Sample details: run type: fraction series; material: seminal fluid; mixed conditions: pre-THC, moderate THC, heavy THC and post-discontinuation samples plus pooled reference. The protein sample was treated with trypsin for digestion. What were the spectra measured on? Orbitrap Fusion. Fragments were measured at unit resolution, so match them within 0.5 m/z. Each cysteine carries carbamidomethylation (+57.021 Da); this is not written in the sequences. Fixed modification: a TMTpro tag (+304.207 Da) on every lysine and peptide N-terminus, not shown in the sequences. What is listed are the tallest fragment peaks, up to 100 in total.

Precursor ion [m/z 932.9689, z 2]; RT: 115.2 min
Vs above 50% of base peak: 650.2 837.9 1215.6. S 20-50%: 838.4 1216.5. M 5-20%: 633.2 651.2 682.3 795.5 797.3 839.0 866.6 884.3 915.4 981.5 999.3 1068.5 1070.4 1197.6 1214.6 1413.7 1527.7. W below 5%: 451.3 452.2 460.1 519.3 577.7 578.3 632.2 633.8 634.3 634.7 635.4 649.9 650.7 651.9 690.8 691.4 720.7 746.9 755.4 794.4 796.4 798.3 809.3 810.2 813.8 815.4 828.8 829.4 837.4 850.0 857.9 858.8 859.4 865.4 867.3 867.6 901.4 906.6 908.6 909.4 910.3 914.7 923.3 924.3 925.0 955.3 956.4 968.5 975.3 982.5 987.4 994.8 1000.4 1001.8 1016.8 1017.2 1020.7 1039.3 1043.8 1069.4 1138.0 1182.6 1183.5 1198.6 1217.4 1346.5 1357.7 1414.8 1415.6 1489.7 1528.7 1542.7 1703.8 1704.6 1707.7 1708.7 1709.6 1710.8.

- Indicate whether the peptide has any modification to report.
  No modification to report.

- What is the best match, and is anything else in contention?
  #1 TLYLADSFPTNFGD	firm

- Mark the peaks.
  - y6, 650.2
- y7, 797.3
- y8, 884.3
- y9, 999.3
- y10, 1070.4
- y11, 1183.5
- b2, 519.3
- b3, 682.3
- b4, 795.5
- b5, 866.6
- b6, 981.5
- b7, 1068.5
- b8, 1215.6
- b10, 1413.7
- b11, 1527.7
- y6-17, 633.2
- y8-17, 867.3
- b8-18, 1197.6
- a5, 838.4
- b4 iso1, 796.4
- y7 iso1, 798.3
- b6 iso1, 982.5
- y9 iso1, 1000.4
- b7 iso1, 1069.4
- b8-18 iso1, 1198.6
- b8 iso1, 1216.5
- b10 iso1, 1414.8
- b11 iso1, 1528.7

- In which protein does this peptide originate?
  Serpin family A member 5 (SERPINA5, A0A5F8AF89), residues 254 to 267 (shared; other genes: 2).